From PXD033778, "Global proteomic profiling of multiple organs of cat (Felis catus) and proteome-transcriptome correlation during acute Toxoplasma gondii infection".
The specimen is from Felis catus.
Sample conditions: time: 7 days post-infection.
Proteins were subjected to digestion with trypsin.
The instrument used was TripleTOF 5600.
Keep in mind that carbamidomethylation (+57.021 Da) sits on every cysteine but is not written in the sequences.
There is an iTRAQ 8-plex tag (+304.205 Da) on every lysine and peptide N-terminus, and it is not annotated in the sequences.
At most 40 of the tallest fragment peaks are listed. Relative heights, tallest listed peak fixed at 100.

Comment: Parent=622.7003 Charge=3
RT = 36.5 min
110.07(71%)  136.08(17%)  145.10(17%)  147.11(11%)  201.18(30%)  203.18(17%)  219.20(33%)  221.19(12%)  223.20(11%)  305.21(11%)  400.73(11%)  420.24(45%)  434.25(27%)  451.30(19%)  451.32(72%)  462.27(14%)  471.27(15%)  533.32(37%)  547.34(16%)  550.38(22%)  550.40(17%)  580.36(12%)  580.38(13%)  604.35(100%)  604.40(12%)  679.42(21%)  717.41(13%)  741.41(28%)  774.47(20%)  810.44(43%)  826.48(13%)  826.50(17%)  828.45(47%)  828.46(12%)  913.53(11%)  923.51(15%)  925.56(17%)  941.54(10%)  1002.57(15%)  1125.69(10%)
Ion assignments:
451.32  y1 +K
550.38  y2 +V
679.42  y3 +E
826.50  y4 +F
925.56  y5 +V
1125.69  y7 +SI
420.24  b1 +D
533.32  b2 +I
604.35  b3 +A
741.41  b4 +H
828.45  b5 +S
941.54  b6 +I
471.27  b6^2+
810.44  b5-18
923.51  b6-18
462.27  b6-18^2+
110.07  imm. H
Best match: DIAHSIVFEVK (0.99)
Chemical formula: C72[13C]14H140N20[15N]2O23
Monoisotopic mass: 1865.0872 Da
Protein: Ubiquitin-like modifier-activating enzyme ATG7 (CPT2, A0ABI7XJM3)
Species: Felis catus
Neutral mass: 1865.079 Da
Order not shown by the fragments: none